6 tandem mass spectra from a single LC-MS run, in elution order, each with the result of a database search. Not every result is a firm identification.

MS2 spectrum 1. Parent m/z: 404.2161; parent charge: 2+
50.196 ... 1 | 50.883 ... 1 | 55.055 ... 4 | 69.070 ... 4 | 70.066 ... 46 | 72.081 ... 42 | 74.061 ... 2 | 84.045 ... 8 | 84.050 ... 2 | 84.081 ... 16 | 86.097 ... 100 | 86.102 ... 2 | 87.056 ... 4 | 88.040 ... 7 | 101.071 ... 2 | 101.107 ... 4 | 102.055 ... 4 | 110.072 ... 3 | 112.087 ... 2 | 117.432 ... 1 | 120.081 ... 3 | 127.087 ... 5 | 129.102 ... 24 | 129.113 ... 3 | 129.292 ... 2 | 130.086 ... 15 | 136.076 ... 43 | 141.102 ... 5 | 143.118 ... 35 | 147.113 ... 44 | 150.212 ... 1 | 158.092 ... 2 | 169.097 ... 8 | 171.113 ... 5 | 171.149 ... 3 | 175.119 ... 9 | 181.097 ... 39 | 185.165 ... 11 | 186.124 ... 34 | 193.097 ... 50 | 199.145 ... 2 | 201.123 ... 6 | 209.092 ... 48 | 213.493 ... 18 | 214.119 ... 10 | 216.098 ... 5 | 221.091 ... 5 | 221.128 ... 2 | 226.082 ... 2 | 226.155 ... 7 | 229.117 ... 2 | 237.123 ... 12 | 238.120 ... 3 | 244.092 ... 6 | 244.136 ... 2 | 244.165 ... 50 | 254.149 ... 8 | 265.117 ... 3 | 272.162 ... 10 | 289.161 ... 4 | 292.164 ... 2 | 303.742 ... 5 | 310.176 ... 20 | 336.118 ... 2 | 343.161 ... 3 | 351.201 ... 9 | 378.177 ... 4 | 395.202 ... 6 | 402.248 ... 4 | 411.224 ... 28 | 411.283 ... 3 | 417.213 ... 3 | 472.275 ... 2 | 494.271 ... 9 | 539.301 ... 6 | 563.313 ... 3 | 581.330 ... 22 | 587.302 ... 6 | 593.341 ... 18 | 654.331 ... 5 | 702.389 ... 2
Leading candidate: EPGLTYK [35%] or something else [65%]
Observed mass: 806.418 Da
Fragment assignments: 70.066 (immonium P) | 74.061 (immonium T) | 84.045 (immonium E-H2O) | 84.081 (immonium K-NH3) | 86.097 (immonium L/I) | 101.107 (immonium K) | 102.055 (a1) | 129.102 (y1-H2O) | 130.086 (y1-NH3) | 136.076 (immonium Y) | 147.113 (y1) | 209.092 (b2-H2O) | 254.149 (internal-GLT-H2O) | 272.162 (internal-GLT) | 292.164 (y2-H2O) | 310.176 (y2) | 411.224 (y3) | 563.313 (y5-H2O) | 581.330 (y5)

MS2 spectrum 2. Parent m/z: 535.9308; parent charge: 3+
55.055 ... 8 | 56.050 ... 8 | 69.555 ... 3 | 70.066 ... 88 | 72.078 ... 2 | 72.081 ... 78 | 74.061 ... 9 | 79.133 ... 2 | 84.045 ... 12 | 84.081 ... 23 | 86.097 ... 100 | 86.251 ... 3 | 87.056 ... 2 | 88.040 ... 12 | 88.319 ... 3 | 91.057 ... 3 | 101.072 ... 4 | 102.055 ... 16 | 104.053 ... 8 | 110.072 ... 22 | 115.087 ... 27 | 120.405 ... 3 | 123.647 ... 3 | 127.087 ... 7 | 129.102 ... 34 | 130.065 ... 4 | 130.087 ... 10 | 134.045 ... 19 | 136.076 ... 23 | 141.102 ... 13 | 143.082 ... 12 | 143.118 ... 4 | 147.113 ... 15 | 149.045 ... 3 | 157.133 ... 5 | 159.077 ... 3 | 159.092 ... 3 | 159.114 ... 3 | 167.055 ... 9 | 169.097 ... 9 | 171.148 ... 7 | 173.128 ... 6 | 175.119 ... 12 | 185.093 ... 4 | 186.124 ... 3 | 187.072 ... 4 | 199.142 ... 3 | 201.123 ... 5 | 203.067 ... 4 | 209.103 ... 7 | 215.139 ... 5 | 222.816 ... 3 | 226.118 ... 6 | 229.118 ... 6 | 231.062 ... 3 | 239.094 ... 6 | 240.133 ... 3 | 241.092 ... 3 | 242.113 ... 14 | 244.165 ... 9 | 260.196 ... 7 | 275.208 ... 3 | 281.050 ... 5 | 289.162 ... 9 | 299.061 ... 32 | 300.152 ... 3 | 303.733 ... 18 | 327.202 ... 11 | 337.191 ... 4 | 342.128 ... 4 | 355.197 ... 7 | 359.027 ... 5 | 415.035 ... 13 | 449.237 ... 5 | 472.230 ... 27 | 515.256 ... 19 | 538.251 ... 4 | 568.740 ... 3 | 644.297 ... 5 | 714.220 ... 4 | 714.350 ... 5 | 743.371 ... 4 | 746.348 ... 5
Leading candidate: no peptide assigned
Observed mass: 1604.771 Da

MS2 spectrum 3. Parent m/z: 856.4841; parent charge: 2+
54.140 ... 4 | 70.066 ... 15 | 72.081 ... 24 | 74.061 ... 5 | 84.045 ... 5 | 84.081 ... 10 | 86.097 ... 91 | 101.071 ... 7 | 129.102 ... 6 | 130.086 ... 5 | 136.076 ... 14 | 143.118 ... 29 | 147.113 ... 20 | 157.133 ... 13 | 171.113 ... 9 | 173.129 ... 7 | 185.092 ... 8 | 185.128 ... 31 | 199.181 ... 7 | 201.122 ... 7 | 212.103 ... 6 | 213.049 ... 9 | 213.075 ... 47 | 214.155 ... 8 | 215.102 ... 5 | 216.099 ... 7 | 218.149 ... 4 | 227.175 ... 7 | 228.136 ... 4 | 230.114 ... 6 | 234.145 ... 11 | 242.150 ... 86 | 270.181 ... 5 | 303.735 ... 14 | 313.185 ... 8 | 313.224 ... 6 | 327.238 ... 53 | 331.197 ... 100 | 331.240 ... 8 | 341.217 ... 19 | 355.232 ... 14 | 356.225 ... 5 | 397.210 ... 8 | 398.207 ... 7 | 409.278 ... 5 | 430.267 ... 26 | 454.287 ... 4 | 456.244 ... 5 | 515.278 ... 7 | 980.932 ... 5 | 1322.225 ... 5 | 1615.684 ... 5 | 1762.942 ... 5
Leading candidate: no reliable match
Observed mass: 1710.954 Da

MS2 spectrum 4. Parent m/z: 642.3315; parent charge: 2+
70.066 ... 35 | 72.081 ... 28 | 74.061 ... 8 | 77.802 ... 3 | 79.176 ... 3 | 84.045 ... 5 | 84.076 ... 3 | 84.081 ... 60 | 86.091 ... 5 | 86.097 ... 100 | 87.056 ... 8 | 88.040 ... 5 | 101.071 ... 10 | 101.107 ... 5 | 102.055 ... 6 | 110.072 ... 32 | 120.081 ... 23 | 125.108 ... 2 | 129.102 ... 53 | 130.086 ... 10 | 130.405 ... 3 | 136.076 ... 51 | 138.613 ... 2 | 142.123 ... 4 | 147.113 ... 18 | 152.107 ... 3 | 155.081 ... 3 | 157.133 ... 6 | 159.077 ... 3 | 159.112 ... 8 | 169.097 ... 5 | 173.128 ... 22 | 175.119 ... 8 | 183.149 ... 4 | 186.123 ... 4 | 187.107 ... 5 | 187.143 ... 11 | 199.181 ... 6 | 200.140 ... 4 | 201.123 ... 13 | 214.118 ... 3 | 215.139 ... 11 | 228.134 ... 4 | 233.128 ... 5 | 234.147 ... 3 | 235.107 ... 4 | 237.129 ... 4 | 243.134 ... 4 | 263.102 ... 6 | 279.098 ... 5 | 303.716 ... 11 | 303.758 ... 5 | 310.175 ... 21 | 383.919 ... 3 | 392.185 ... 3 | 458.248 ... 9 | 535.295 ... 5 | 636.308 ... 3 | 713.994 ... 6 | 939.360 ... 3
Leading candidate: no peptide assigned
Observed mass: 1282.648 Da

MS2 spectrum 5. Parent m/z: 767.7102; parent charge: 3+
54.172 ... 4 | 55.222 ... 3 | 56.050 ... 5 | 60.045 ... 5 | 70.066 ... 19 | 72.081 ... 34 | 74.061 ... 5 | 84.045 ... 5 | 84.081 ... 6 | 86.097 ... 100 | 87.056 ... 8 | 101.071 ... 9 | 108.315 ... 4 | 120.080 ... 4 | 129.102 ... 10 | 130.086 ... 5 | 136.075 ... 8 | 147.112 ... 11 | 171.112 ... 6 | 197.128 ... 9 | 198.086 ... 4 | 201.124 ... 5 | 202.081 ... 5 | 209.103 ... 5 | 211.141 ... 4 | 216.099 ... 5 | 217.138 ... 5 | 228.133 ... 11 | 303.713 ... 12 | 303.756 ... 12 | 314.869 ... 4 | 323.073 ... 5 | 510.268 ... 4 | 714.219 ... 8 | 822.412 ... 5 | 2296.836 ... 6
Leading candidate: no reliable match
Observed mass: 2300.109 Da

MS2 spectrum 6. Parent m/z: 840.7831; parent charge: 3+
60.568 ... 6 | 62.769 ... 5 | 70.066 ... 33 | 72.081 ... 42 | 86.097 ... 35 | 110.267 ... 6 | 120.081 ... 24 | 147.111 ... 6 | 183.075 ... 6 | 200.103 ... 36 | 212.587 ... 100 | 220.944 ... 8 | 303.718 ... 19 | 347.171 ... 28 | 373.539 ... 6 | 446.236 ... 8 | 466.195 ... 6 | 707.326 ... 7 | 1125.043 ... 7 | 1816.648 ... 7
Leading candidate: not identified
Observed mass: 2519.327 Da

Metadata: Sample from Fructobacillus tropaeoli. The study examines how the lactic acid bacterium Fructobacillus tropaeoli CRL 2034 makes selenoproteins. Cells were grown with 0 or 5 ppm selenium, and their cell-free extracts were separated by size-exclusion chromatography with selenium detection by ICP-MS. The main selenium peak was then digested and analysed by shotgun proteomics. Enzyme used for proteolysis: trypsin. Instrument and fragmentation method: Q Exactive HF, HCD.